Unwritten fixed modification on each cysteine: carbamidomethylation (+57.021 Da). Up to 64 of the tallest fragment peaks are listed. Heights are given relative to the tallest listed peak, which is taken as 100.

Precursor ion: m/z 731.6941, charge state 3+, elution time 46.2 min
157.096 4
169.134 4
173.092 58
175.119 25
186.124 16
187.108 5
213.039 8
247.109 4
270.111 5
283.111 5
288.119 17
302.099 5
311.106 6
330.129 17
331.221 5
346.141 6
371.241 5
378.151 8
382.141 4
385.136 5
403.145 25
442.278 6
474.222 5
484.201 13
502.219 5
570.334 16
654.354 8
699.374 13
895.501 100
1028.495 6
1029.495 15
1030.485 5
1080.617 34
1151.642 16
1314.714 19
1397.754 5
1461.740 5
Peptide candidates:
- TADDVMVM[+15.9949]YAGKPVEQAPVR (75%)
- TADDVM[+15.9949]VMYAGKPVEQAPVR (20%)
Neutral mass: 2192.060 Da
Fragment matches, taking the likeliest candidate:
157.096 4 unknown
169.134 4 unknown
173.092 58 b2+
175.119 25 y1+
186.124 16 y3++
187.108 5 unknown
213.039 8 unknown
247.109 4 VM[+15.9949] internal
270.111 5 b3-H2O+
283.111 5 M[+15.9949]Y-CO internal
288.119 17 b3+
302.099 5 ADD internal
311.106 6 M[+15.9949]Y internal
330.129 17 DDV internal
331.221 5 unknown
346.141 6 DVM internal
371.241 5 y3+
378.151 8 MVM[+15.9949] internal
382.141 4 M[+15.9949]YA internal
385.136 5 b4-H2O+
403.145 25 b4+
442.278 6 y4+
474.222 5 a5+
484.201 13 b5-H2O+
502.219 5 b5+
570.334 16 y5+
654.354 8 unknown
699.374 13 y6+
895.501 100 y8+
1028.495 6 unknown
1029.495 15 unknown
1030.485 5 unknown
1080.617 34 y10+
1151.642 16 y11+
1314.714 19 y12+
1397.754 5 y13-CH4SO+
1461.740 5 y13+

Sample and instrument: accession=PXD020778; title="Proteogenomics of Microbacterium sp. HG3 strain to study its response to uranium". Species: Microbacterium sp. Sample conditions: strain: HG3. The peptides result from digestion with trypsin. The instrument in this experiment was Q Exactive HF.